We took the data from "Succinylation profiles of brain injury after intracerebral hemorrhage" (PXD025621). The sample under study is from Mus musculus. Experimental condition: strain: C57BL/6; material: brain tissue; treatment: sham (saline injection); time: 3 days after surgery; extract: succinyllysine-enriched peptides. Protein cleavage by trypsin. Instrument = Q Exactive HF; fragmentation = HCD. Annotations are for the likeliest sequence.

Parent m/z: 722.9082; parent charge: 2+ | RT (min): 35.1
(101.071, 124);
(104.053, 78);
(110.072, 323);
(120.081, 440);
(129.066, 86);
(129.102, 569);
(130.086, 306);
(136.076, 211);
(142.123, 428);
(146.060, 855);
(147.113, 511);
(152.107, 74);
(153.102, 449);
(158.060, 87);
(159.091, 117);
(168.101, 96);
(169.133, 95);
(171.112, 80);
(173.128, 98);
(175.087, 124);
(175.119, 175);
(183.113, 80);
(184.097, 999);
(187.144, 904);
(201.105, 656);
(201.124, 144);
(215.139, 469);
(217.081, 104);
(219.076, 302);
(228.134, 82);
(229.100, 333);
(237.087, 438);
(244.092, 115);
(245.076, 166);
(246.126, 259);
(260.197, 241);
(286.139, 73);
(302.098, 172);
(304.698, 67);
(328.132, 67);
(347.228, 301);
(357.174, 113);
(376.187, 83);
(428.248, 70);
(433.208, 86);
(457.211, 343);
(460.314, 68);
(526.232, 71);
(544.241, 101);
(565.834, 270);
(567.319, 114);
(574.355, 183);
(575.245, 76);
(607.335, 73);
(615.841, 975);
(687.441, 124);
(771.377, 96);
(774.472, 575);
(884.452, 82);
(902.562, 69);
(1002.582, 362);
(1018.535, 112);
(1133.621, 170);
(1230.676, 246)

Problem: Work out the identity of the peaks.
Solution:
147.113 → y1+
260.197 → y2+
347.228 → y3+
460.314 → y4+
574.355 → y5+
687.441 → y6+
774.472 → y7+
1002.582 → y8+
1133.621 → y9+
567.319 → y9++
1230.676 → y10+
615.841 → y10++
215.139 → b2+
129.102 → y1-H2O+
130.086 → y1-NH3+
187.144 → a2+
428.248 → int. SLNL
457.211 → int. PMK[Succinyl]
544.241 → int. PMK[Succinyl]S
104.053 → Imm-M

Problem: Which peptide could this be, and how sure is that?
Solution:
1) ITPMK[Succinyl]SLNLSLK: almost certain, 99%

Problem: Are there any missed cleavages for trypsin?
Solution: None were missed.